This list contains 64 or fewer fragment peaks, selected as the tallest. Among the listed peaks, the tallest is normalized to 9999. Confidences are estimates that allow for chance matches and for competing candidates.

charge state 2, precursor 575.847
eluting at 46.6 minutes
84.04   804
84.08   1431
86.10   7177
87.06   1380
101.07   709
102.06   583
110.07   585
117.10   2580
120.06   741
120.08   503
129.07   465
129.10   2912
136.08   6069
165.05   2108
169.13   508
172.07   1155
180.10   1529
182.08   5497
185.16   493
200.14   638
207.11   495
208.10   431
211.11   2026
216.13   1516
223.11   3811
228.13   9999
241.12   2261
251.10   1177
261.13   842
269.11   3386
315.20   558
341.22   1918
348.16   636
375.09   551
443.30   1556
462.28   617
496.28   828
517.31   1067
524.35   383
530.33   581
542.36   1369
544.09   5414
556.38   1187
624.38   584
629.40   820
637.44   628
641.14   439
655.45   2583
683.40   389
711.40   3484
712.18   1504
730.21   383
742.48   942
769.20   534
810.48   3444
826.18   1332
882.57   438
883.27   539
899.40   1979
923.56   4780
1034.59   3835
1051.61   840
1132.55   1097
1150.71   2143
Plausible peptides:
1) VQIVSKKVSY (very high)
Modified residues: none | Calculated monoisotopic mass: 1149.6758 Da | Bonds covered: 8 of 9 | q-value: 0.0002 | Source protein: Microtubule-associated protein 4 (MAP4, P27816) | Location: 992-1001 | Protein's organism: Homo sapiens | Order taken from the database: K7-V8
Peaks accounted for:
  228.13 b2
  86.10 imm(L/I)
  136.08 imm(Y)
  182.08 y1
  923.56 y8
  1034.59 y9-NH3
  711.40 y6
  810.48 y7
  269.11 y2
  211.11 b2-NH3
  341.22 b3
  443.30 internal-VSKK
  216.13 internal-SK
  84.08 imm(K-NH3)
  251.10 y2-H2O
  517.31 y9-H2O^2+
  1051.61 y9
  496.28 y4
  84.04 imm(Q-NH3)
  101.07 imm(Q)
  200.14 a2
  462.28 y8^2+
  624.38 y5
  315.20 internal-VSK
  882.57 b8

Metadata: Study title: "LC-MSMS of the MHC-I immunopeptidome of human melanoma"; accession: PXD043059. The sample derives from Homo sapiens. Sample conditions: extract: MHC class I immunoprecipitated peptides. No digest: the peptides were measured without adding a protease. The mass spectrometer was orbitrap.